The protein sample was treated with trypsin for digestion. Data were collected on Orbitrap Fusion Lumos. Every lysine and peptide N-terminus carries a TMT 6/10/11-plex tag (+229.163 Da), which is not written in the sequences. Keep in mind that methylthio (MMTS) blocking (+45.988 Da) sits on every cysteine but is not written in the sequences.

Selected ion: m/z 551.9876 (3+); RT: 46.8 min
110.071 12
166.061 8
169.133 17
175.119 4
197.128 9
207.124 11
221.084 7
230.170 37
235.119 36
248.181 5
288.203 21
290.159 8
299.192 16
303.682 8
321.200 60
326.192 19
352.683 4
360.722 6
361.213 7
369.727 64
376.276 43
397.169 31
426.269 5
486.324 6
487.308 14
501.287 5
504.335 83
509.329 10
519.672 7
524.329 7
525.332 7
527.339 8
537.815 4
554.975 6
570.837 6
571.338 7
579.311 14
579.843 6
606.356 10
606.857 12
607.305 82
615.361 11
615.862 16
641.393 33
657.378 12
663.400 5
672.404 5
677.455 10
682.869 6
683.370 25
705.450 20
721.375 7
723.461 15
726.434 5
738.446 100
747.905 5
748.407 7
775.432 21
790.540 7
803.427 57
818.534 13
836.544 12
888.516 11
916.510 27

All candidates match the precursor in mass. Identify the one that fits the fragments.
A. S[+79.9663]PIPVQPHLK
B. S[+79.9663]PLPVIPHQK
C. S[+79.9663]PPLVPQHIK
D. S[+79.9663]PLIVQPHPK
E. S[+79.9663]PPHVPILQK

Choice B, S[+79.9663]PLPVIPHQK. Match counts for b and y ions: 7 for A, 12 for B, 4 for C, 4 for D and 3 for E.

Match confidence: 0.99
Peak labels: 110.071 [H immonium] | 169.133 [internal PV-CO] | 197.128 [internal PV] | 207.124 [internal PH-CO] | 230.170 [cleaved tag] | 235.119 [internal PH] | 321.200 [y_3++] | 361.213 [y_4-NH3++] | 369.727 [y_4++] | 376.276 [y_1] | 397.169 [b_1] | 426.269 [y_5++] | 486.324 [y_2-H2O] | 487.308 [y_2-NH3] | 504.335 [y_2] | 509.329 [b_3-H3PO4] | 524.329 [y_7++] | 579.311 [a_3] | 607.305 [b_3] | 641.393 [y_3] | 705.450 [b_5-H3PO4] | 738.446 [y_4] | 775.432 [a_5] | 803.427 [b_5] | 818.534 [b_6-H3PO4] | 888.516 [a_6] | 916.510 [b_6]